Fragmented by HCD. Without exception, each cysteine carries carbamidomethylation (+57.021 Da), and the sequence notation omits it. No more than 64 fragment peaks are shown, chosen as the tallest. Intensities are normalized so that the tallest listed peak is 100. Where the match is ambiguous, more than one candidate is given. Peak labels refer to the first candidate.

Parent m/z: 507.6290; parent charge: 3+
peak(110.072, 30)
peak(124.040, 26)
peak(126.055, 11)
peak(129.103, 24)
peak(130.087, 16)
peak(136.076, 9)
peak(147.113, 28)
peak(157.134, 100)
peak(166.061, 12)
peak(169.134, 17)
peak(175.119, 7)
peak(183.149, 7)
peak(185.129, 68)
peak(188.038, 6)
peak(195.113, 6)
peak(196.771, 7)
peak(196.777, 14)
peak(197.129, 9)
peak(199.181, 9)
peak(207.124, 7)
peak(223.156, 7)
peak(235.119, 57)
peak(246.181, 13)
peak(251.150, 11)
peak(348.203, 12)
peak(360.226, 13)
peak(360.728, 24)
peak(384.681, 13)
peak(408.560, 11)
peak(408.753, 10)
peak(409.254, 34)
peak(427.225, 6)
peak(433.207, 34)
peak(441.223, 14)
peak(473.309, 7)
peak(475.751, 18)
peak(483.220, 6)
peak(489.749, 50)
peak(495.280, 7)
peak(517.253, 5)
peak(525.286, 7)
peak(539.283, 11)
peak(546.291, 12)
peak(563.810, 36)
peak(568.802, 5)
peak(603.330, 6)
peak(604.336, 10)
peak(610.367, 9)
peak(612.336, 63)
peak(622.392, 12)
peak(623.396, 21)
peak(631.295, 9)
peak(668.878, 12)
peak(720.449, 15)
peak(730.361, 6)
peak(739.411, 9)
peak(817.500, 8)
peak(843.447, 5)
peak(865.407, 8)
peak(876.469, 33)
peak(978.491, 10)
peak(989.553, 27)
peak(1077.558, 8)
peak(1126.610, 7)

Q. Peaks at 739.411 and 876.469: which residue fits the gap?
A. The residue matching the gap of 137.058 is histidine (H), residue mass 137.059.

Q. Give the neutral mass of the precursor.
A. The expression (m/z − 1.00728) × 3 evaluates to 1519.865 Da.

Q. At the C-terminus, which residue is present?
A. Lysine (K).

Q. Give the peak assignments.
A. 147.113 y_1 +K, 246.181 y_2 +V, 473.309 y_4 +NL, 610.367 y_5 +H, 739.411 y_6 +E, 876.469 y_7 +H, 989.553 y_8 +L, 495.280 y_8++, 1126.610 y_9 +H, 563.810 y_9++, 612.336 y_10++ +P, 408.560 y_10+++, 668.878 y_11++ +L, 185.129 b_2 +AL, 129.103 y_1-H2O, 130.087 y_1-NH3, 603.330 y_10-H2O++, 157.134 a_2, 207.124 internal PH-CO, 223.156 internal HL-CO, 235.119 internal PH, 251.150 internal HL, 348.203 internal LPH, 517.253 internal HLHE, 110.072 imm H

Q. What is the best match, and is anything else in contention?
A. ALLPHLHEHNLVK
Conf.: 99%